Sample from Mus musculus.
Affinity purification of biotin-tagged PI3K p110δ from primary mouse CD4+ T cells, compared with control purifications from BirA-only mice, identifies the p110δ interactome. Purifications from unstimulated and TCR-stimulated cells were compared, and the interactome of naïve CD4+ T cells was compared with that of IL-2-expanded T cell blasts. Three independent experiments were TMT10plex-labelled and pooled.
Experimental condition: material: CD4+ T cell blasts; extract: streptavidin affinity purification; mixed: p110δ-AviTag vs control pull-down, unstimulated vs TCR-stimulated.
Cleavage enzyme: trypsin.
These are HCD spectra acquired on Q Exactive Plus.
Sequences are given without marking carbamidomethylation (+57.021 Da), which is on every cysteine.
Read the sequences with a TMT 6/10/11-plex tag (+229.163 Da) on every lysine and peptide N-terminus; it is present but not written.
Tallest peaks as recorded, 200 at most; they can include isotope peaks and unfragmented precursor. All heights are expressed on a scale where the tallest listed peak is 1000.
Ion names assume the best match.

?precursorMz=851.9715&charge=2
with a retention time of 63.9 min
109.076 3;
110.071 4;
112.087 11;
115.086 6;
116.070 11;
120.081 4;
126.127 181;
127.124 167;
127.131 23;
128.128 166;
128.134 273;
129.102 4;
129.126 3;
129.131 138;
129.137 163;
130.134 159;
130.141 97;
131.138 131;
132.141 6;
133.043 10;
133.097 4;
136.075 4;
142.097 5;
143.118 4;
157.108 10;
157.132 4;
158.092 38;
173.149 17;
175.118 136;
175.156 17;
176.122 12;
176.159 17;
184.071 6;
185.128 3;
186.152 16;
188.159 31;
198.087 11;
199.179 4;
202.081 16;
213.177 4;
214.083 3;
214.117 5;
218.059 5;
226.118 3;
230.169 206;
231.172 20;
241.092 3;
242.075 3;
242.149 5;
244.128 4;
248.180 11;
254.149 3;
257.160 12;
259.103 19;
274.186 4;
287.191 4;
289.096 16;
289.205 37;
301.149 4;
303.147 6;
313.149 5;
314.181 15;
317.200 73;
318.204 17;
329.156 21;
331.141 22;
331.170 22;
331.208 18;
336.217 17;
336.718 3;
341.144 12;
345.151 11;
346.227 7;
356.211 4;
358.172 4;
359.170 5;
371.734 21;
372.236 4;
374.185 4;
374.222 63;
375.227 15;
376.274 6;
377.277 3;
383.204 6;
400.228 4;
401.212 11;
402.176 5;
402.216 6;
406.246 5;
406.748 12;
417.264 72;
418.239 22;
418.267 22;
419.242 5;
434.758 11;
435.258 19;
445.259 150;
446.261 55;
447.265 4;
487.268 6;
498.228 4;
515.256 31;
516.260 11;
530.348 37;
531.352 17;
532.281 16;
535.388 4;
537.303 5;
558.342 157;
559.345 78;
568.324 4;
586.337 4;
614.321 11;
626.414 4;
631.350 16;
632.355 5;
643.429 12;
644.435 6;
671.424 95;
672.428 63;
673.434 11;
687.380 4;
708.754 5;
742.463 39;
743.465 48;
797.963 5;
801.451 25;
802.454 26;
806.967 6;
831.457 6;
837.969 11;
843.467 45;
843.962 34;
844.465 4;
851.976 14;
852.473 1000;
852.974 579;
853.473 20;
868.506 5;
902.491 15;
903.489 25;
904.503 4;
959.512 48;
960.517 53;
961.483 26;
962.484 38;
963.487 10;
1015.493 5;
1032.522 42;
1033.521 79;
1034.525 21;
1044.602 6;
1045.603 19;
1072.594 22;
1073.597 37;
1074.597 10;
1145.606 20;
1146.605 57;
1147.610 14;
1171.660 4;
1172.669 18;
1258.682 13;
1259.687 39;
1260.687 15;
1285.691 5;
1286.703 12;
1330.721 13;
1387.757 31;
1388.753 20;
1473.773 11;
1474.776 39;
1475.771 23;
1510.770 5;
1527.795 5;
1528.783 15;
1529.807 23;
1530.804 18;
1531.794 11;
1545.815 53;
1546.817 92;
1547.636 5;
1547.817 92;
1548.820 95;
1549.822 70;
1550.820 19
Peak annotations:
175.12 y1 +R
274.19 y2 +V
331.21 y3 +G
418.24 y4 +S
532.28 y5 +N
631.35 y6 +V
801.45 y8 +GI
961.48 y9 +C
1032.52 y10 +A
1145.61 y11 +L
1258.68 y12 +L
317.20 b1 +S
374.22 b2 +G
445.26 b3 +A
558.34 b4 +L
671.42 b5 +L
742.46 b6 +A
902.49 b7 +C
959.51 b8 +G
1072.59 b9 +I
1171.66 b10 +V
157.11 y1-H2O
158.09 y1-NH3
257.16 y2-NH3
314.18 y3-NH3
400.23 y4-H2O
401.21 y4-NH3
515.26 y5-NH3
614.32 y6-NH3
1015.49 y10-NH3
356.21 b2-H2O
289.21 a1
346.23 a2
417.26 a3
530.35 a4
643.43 a5
1044.60 a9
843.47 precursor-NH3++
851.98 precursor++
157.13 int AL-CO
184.07 int NS-H2O
185.13 int AL
202.08 int NS
214.12 int VN
218.06 int CG
226.12 int SGV-H2O
241.09 int NSG-H2O
242.15 int GAL
244.13 int SGV
259.10 int NSG
289.10 int ACG
301.15 int VNS
331.14 int CGI
358.17 int VNSG
402.18 int LACG
112.09 immonium R-NH3
133.04 immonium C(cam)
230.17 intact tag
126.13 reporter ion
127.12 reporter ion
127.13 reporter ion
128.13 reporter ion
128.13 reporter ion
129.13 reporter ion
129.13 reporter ion
129.14 reporter ion
130.13 reporter ion
130.14 reporter ion
131.14 reporter ion
132.14 reporter ion iso1
176.12 y1 iso1
231.17 intact tag iso1
318.20 b1 iso1
375.23 b2 iso1
402.22 y4-NH3 iso1
418.27 a3 iso1
419.24 y4 iso1
446.26 b3 iso1
447.27 b3 iso2
516.26 y5-NH3 iso1
531.35 a4 iso1
559.35 b4 iso1
632.36 y6 iso1
644.44 a5 iso1
672.43 b5 iso1
673.43 b5 iso2
802.45 y8 iso1
843.96 precursor-NH3++ iso1
844.47 precursor-NH3++ iso2
960.52 b8 iso1
Candidate: SGALLACGIVNSGVR [almost certain]
Chemical formula: C69[13C]4H128N21[15N]O22S
Monoisotopic mass: 1701.9399 Da
Precursor error: -6.7 ppm
Matched intensity: 54%
Bond coverage: 14 of 14
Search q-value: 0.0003
Source protein: 26S proteasome non-ATPase regulatory subunit 2 (Psmd2, Q8VDM4)
Protein positions: 442-456
Precursor neutral mass: 1701.928 Da
Order not shown by the fragments: none